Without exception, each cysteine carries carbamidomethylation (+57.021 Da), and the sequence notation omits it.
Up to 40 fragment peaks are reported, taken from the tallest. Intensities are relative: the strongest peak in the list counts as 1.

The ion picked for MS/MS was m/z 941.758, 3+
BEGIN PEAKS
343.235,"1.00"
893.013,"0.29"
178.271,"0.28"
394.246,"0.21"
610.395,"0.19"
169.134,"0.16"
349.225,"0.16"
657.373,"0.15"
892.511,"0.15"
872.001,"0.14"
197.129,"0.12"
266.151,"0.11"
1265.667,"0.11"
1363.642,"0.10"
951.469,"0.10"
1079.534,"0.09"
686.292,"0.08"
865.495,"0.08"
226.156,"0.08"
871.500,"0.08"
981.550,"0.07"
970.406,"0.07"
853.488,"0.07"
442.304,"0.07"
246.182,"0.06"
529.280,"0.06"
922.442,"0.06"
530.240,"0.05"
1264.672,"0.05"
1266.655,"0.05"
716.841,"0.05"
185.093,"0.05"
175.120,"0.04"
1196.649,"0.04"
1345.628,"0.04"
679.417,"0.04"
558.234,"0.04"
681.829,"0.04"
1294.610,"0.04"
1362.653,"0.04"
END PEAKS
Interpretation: KPPAPPS[+79.9663]PVQSQS[+79.9663]PSTNWS[+79.9663]PAVPVK (high); or KPPAPPS[+79.9663]PVQS[+79.9663]QSPSTNWS[+79.9663]PAVPVK (very low)
Same sequence; the site is what is uncertain.
Elemental formula: C117H186N31O44P3 | Calculated mass: 2822.2483 Da | Bond coverage: 9 of 24
Ions assigned under the best match: 343.235 [y3], 394.246 [b4], 610.395 [y6], 169.134 [int PV-CO], 657.373 [b7-H3PO4], 197.129 [int PV], 266.151 [int PPA], 1363.642 [b13-H3PO4], 951.469 [b9], 1079.534 [b10], 686.292 [int PPS[+79.9663]PVQ], 865.495 [y8-H3PO4], 226.156 [b2], 981.550 [b10-H3PO4], 853.488 [b9-H3PO4], 442.304 [y4], 246.182 [y2], 1264.672 [y12-H3PO4], 185.093 [int PS], 1196.649 [b12-H3PO4], 1345.628 [y12-NH3], 679.417 [y7-H3PO4], 558.234 [int PPS[+79.9663]PV], 681.829 [y12++], 1362.653 [y12]

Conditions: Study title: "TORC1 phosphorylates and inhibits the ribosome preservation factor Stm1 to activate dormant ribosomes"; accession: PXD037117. Organisms in this study: Saccharomyces cerevisiae and Homo sapiens. Mass spectrometer: Orbitrap Fusion Lumos.